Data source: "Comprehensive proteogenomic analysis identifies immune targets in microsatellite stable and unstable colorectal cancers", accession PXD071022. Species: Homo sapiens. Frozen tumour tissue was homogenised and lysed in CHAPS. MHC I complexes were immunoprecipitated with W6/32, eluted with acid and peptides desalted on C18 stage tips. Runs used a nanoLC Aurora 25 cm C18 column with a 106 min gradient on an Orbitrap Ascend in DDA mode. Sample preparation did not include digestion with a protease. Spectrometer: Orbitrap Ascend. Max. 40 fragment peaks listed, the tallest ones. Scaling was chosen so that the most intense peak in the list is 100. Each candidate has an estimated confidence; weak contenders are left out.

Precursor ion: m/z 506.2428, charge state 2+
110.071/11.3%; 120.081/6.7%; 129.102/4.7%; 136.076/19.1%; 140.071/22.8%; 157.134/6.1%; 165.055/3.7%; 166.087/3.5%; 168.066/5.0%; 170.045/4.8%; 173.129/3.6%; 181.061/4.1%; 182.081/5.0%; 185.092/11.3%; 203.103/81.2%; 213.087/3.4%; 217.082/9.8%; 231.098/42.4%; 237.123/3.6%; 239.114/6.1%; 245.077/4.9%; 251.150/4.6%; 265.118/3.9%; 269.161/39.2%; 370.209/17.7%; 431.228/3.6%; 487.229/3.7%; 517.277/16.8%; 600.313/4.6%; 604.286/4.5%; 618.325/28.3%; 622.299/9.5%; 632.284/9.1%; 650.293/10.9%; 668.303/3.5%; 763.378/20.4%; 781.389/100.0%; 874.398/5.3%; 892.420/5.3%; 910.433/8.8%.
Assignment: TEYTFTHL (99%)
Modifications: none | Molecular formula: C47H66N10O15 | Calculated mass: 1010.4709 Da | Precursor mass error: +0.1 ppm | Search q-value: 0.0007 | Source protein: Fibronectin type III domain-containing protein 3B (FNDC3B, Q53EP0) | Protein positions: 630-637 | Observed mass: 1010.471 Da | Residues the ladder does not order: H7-L8
Peak assignments:
y6 781.389
a2 203.103
b2 231.098
y2 269.161
y5 618.325
y6-H2O 763.378
immonium Y 136.076
y3 370.209
y4 517.277
immonium H 110.071
y7 910.433
immonium F 120.081
internal TH 239.114
y7-H2O 892.420
y2-H2O 251.150
y5-H2O 600.313
internal YT 265.118
internal TFTH 487.229
internal YT-CO 237.123
b2-H2O 213.087